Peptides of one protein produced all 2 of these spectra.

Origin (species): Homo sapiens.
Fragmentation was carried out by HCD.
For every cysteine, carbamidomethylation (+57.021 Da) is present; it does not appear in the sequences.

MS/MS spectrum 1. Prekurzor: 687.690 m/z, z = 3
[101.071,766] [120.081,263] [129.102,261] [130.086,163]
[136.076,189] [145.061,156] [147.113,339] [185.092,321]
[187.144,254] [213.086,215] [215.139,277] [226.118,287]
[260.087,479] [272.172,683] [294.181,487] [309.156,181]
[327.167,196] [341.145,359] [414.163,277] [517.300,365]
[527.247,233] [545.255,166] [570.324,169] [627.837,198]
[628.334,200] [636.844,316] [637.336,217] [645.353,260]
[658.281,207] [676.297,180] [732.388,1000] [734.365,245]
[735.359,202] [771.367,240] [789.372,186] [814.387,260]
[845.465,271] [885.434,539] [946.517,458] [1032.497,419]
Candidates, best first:
- SGDATLMLPTQTISQGAIEK, very strong
Annotated peaks: imm(Q) = 101.071 | y1-H2O = 129.102 | y1-NH3 = 130.086 | b2 = 145.061 | y1 = 147.113 | int TL-CO = 187.144 | int TL = 215.139 | b3 = 260.087 | int PTQ-H2O = 309.156 | int PTQ = 327.167 | b5-H2O = 414.163 | y5 = 517.300 | b6-H2O = 527.247 | b6 = 545.255 | y12-H2O²⁺ = 627.837 | y6-NH3 = 628.334 | y12²⁺ = 636.844 | y6 = 645.353 | b7-H2O = 658.281 | b7 = 676.297 | y7 = 732.388 | b8-H2O = 771.367 | b8 = 789.372 | y8 = 845.465 | y9 = 946.517

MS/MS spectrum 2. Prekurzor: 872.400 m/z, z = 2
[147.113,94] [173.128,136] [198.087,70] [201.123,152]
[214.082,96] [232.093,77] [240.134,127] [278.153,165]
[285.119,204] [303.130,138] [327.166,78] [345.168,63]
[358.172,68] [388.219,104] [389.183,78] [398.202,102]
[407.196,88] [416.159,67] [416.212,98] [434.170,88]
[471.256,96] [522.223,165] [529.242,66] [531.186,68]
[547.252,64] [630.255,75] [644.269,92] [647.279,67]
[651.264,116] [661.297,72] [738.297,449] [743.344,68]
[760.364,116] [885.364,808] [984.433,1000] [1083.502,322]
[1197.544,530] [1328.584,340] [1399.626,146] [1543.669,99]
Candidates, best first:
- LSGSAMNVVFSEDEMK, very strong
Annotated peaks: y1 = 147.113 | a2 = 173.128 | b2 = 201.123 | int SGS-H2O = 214.082 | int SGS = 232.093 | b3-H2O = 240.134 | y2 = 278.153 | int SGSA = 303.130 | b4-H2O = 327.166 | a5 = 388.219 | y3-H2O = 389.183 | b5-H2O = 398.202 | y3 = 407.196 | b5 = 416.212 | y4 = 522.223 | b6-H2O = 529.242 | b6 = 547.252 | b7-NH3 = 644.269 | y5 = 651.264 | b7 = 661.297 | y6 = 738.297 | b8-NH3 = 743.344 | b8 = 760.364 | y7 = 885.364 | y8 = 984.433 | y9 = 1083.502 | y10 = 1197.544 | y11 = 1328.584 | y12 = 1399.626 | y14 = 1543.669

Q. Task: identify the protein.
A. Carbamoyl-phosphate synthase [ammonia], mitochondrial (CPS1, P31327).

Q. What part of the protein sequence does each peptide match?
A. LSGSAMNVVFSEDEMK (1134-1149), SGDATLMLPTQTISQGAIEK (1203-1222).

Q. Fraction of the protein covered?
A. Coverage: 36 of 1500 residues, 2%.